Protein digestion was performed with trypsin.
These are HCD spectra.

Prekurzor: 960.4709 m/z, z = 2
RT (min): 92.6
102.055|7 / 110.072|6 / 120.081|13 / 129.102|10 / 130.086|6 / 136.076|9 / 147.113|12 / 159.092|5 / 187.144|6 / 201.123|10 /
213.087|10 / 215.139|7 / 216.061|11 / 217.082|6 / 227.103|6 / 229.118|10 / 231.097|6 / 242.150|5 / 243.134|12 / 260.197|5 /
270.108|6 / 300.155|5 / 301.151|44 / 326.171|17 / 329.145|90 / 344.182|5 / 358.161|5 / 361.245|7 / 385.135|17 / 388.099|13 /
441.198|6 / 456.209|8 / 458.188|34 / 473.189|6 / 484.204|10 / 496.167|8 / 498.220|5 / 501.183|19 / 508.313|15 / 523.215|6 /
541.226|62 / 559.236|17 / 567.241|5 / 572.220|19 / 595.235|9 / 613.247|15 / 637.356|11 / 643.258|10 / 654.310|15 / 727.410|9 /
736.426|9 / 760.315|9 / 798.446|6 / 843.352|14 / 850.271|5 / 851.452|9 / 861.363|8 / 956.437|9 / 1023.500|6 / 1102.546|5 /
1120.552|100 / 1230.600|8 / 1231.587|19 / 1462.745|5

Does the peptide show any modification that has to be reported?
Yes - carbamylation on the N-terminus.

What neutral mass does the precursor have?
1918.927 Da, the result of (m/z minus 1.00728) times 2.

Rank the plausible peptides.
[Carbamyl]-GDLETLQPGDDVEFTIK - 0.90

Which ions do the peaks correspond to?
1120.552	y(10)
329.145	b(3)
541.226	b(5)-H2O
301.151	a(3)
458.188	b(4)
1231.587	y(11)-NH3
326.171	internal-LET-H2O
559.236	b(5)
385.135	internal-PGDD
613.247	internal-PGDDVE
654.310	b(6)-H2O
508.313	y(4)
120.081	immonium F
147.113	y(1)
243.134	internal-LE
216.061	b(2)
637.356	y(5)
484.204	internal-PGDDV
129.102	y(1)-H2O
229.118	internal-DL
201.123	internal-DL-CO
213.087	internal-ET-H2O
736.426	y(6)
851.452	y(7)
1230.600	y(11)-H2O
361.245	y(3)
102.055	immonium E
215.139	internal-TL
1023.500	y(9)
231.097	internal-ET
130.086	y(1)-NH3
187.144	internal-TL-CO
270.108	internal-PGD
242.150	internal-LQ
358.161	internal-DLE
1102.546	y(10)-H2O
260.197	y(2)
1462.745	y(13)
344.182	internal-LET

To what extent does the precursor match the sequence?
The expected m/z is 960.4653, making the error +5.9 ppm.